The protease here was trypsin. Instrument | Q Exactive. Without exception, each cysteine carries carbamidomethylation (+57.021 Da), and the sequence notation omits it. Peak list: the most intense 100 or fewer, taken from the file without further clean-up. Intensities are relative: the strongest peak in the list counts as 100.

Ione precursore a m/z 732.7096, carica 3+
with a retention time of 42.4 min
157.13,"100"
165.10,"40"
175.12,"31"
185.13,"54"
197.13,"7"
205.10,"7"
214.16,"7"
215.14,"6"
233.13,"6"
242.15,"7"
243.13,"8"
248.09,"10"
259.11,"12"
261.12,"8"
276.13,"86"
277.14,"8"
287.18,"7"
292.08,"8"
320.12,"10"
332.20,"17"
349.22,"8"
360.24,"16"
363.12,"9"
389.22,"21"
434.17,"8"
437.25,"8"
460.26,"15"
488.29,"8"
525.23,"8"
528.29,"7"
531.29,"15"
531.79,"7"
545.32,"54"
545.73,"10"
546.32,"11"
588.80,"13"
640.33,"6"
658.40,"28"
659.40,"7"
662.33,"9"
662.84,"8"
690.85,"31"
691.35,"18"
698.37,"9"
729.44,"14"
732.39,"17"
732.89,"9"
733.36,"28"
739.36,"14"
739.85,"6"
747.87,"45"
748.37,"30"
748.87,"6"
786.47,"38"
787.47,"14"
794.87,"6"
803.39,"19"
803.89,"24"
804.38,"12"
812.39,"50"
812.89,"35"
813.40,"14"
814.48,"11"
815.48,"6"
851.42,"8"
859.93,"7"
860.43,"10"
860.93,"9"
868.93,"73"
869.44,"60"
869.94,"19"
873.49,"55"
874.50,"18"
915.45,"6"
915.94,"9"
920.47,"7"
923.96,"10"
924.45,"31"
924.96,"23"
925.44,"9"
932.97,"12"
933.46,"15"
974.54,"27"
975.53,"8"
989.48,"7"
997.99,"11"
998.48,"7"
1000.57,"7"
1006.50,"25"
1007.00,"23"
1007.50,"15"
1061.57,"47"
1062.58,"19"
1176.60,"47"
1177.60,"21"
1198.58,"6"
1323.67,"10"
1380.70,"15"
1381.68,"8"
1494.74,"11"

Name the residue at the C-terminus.
That is arginine (R).

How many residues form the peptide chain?
21 residues long.

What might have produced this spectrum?
AIFQLENGFDSTSGALGQGKR (confidence 99%)

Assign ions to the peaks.
157.13 a2
175.12 y1
185.13 b2
205.10 int(GF)
214.16 int(QL-28)
215.14 int(LE-28)
242.15 int(QL)
243.13 int(LE)
276.13 int(FQ)
277.14 int(FQ) 13C
320.12 int(GFD)
332.20 b3
360.24 y3
389.22 int(IFQ)
434.17 int(NGFD)
437.25 y9^2
460.26 b4
488.29 y4
528.29 y5-17
531.29 y11^2
531.79 y11^2 13C
545.32 y5
546.32 y5 13C
588.80 y12^2
658.40 y6
659.40 y6 13C
662.33 y13^2
662.84 y13^2 13C
690.85 y14^2
691.35 y14^2 13C
729.44 y7
739.36 y15-17^2
747.87 y15^2
748.37 y15^2 13C
748.87 y15^2 13C2
786.47 y8
787.47 y8 13C
803.39 y16-18^2
803.89 y16-17^2
804.38 y16-17^2 13C
812.39 y16^2
812.89 y16^2 13C
813.40 y16^2 13C2
859.93 y17-18^2
860.43 y17-17^2
860.93 y17-17^2 13C
868.93 y17^2
869.44 y17^2 13C
869.94 y17^2 13C2
873.49 y9
874.50 y9 13C
923.96 y18-18^2
924.45 y18-17^2
924.96 y18-17^2 13C
932.97 y18^2
974.54 y10
997.99 y19-17^2
998.48 y19-17^2 13C
1006.50 y19^2
1007.00 y19^2 13C
1007.50 y19^2 13C2
1061.57 y11
1062.58 y11 13C
1176.60 y12
1177.60 y12 13C
1323.67 y13
1380.70 y14
1494.74 y15

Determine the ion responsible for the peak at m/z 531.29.
You are looking at y11^2 at m/z 531.29, which corresponds to the last 11 residues (STSGALGQGKR), charge 2+.

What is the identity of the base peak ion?
m/z: 157.13 | Ion: a2 | Description: the first 2 residues (AI), charge 1+, minus CO

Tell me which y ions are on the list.
y1, y3, y4, y5, y6, y7, y8, y9, y10, y11, y12, y13, y14, y15, y16, y17, y18 and y19.